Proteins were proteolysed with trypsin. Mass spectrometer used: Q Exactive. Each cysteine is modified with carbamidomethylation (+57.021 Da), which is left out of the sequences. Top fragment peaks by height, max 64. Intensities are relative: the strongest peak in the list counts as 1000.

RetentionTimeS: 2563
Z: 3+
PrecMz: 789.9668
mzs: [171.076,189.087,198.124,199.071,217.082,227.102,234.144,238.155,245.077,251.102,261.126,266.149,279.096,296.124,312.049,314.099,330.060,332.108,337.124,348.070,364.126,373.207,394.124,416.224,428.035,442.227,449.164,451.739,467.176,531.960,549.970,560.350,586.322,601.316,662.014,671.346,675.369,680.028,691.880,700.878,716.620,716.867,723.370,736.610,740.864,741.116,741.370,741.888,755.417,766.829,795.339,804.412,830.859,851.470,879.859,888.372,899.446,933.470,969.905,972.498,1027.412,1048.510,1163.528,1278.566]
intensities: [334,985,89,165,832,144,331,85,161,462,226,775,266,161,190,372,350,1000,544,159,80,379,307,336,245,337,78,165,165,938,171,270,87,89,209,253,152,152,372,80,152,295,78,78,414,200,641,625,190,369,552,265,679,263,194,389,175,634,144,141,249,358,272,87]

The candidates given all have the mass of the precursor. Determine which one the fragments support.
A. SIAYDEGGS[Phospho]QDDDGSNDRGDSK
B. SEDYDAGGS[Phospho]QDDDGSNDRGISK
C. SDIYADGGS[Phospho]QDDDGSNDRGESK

SEDYDAGGS[Phospho]QDDDGSNDRGISK, option B.

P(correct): 99%
Marked peaks: 234.144 y2; 560.350 y5; 675.369 y6; 933.470 y9; 1048.510 y10; 1163.528 y11; 1278.566 y12; 879.859 y17^2; 217.082 b2; 332.108 b3; 766.829 y15-98^2; 795.339 y16-98^2; 830.859 y17-98^2; 888.372 y18-98^2; 969.905 y19-98^2; 1027.412 y20-98^2; 199.071 b2-18; 314.099 b3-18; 189.087 a2; 245.077 internal ED; 251.102 internal DY-28; 279.096 internal DY; 394.124 internal DYD